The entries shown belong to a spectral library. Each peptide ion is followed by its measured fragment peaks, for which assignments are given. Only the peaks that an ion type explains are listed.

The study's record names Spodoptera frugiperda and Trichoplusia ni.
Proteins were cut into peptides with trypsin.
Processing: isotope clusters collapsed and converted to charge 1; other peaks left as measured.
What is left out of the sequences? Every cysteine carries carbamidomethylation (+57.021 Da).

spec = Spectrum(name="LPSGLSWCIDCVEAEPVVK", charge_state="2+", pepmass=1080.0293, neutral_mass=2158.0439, mz_array=[129.102,130.086,133.043,147.113,159.091,169.133,183.149,185.092,197.128,201.087,211.144,224.103,228.170,229.118,242.113,246.181,274.120,280.165,296.197,298.176,327.202,337.186,345.249,355.197,389.148,397.208,434.149,440.287,442.232,442.302,468.282,504.175,537.303,553.335,555.314,571.344,628.310,642.382,713.399,741.391,771.428,870.497,901.422,1014.502,1030.525,1129.533,1145.551,1258.638,1289.565,1418.662,1604.732,1691.776,2159.060], intensity_array=[13,8,5,16,6,15,16,8,28,4,11,10,6,5,19,34,5,5,17,5,29,5,4,40,9,4,4,28,10,100,11,4,6,8,6,8,5,13,6,4,11,5,7,5,11,8,20,12,4,19,13,11,5], assignment=["y1-18","y1-17","C(cam) immonium","y1","W immonium","internal-PV-28","a2","internal-PS","internal-PV","internal-EA","b2","internal-PSG-18","y2-18","internal-ID","internal-PSG","y2","internal-SW","b3-18","internal-PVV","b3","a4","b4-18","y3","b4","internal-CID","internal-AEPV","internal-SWC","a5","internal-PSGLS","y4","b5","internal-DCVE","b6-18","y5-18","b6","y5","internal-PSGLSW","y6","a7","b7","y7","y8","b8","b9","y9","b10","y10","y11","b11","y12","y13","y14","prec"])
Chance of being right: 99%